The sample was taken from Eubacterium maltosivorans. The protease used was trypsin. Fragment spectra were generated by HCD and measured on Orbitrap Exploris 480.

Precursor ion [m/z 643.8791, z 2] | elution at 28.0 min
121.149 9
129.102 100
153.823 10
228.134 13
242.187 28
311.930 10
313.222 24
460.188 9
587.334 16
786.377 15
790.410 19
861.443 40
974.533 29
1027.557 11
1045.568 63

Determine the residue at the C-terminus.
K (lysine).

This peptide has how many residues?
13 residues.

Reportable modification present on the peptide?
No.

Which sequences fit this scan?
LKALADAMAAAIK
How sure: 0.99

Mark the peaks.
129.102 [y1-H2O+] | 242.187 [b2+] | 313.222 [b3+] | 587.334 [y12++] | 790.410 [y8+] | 861.443 [y9+] | 974.533 [y10+] | 1027.557 [b11+] | 1045.568 [y11+]

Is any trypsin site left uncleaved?
Missed cleavage count: 1; located after K2.